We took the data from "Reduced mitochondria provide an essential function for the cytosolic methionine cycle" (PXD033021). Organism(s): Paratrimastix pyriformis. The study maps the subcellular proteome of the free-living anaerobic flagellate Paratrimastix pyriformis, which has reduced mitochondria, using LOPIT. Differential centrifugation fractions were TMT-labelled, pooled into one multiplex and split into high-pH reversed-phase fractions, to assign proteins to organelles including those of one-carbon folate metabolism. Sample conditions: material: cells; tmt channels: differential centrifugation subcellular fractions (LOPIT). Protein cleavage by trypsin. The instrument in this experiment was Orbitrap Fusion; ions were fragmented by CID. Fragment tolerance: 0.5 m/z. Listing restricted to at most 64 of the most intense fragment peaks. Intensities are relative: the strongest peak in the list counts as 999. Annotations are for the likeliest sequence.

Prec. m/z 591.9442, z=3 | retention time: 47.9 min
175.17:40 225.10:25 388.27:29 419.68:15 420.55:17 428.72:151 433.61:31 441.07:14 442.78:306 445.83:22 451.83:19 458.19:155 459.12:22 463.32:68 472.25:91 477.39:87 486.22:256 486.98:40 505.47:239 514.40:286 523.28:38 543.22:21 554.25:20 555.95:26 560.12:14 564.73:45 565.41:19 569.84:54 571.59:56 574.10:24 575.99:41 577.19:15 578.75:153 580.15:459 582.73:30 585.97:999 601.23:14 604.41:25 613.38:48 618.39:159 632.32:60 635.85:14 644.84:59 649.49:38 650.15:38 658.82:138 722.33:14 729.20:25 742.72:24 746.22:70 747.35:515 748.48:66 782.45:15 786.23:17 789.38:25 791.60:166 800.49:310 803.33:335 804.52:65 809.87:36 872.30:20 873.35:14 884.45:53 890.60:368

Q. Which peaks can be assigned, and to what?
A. 585.97 [parent-18^3], 747.35 [b5], 803.33 [y7], 800.49 [b13^2], 442.78 [b6^2], 514.40 [y9^2], 486.22 [b7^2], 791.60 [b13-18^2], 618.39 [y5], 458.19 [y4], 578.75 [b9^2], 658.82 [b10^2], 477.39 [b7-18^2], 746.22 [y6], 748.48 [b5 13C], 804.52 [y7 13C], 632.32 [b4], 884.45 [b6], 175.17 [y1], 388.27 [b2], 742.72 [b12^2], 445.83 [y8^2], 459.12 [y4 13C]

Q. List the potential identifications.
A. (tmt)-TGPFDHSGQC(cam)PADR
Confidence: firm, 99%
Next best: none

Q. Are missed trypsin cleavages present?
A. Count: 0.

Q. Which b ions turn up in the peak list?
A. b2, b4, b5, b6, b7, b9, b10, b12 and b13.

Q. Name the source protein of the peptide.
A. Notchless protein (PAPYR_284, A0ABQ8UX47), residues 316 to 329.